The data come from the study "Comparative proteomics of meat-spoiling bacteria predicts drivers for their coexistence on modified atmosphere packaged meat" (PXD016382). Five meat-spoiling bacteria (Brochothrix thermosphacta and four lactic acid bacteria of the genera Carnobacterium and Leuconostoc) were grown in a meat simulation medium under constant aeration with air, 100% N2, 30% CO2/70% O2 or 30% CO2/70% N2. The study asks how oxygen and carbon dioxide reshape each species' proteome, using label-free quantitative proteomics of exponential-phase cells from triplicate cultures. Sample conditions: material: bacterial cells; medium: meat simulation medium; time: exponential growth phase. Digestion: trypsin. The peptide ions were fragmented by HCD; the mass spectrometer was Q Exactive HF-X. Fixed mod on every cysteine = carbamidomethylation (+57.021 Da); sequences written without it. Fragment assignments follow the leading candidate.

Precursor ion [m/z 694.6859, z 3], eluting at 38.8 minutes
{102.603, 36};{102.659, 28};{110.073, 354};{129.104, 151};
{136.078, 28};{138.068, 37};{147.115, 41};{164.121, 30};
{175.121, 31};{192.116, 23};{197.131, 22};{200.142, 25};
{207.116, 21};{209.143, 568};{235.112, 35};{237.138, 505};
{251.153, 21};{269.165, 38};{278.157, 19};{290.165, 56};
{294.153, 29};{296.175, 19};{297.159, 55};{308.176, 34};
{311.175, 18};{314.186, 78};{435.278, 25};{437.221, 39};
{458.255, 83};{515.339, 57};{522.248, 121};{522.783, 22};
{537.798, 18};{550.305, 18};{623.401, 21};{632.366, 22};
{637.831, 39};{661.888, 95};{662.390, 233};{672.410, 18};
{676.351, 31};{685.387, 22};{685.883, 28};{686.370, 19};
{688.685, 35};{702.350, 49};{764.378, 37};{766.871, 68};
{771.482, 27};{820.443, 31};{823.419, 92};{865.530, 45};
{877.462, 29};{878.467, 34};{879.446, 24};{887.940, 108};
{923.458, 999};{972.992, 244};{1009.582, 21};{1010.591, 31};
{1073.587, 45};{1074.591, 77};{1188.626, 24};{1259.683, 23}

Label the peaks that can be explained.
175.12 = y1+, 515.34 = y5+, 522.78 = y9++, 637.83 = y11++, 702.35 = y12++, 766.87 = y13++, 823.42 = y14++, 887.94 = y15++, 923.46 = y16++, 972.99 = y17++, 237.14 = b2+, 308.18 = b3+, 437.22 = b4+, 550.31 = b5+, 290.17 = b3-H2O+, 209.14 = a2+, 688.69 = precursor-H2O+++, 110.07 = immonium H

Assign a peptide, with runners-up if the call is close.
HVAEIEETEEERDLVAGR - firm
Probably co-isolated: KANPVILEPMM(ox)K (2+, m/z 693.89): 147.12 = y1+, 200.14 = b2+, 294.15 = y2+, 314.19 = b3+, 522.25 = y4+, 623.40 = b6+, 764.38 = y6+, 865.53 = b8+, 877.46 = y7+, 1073.59 = y9+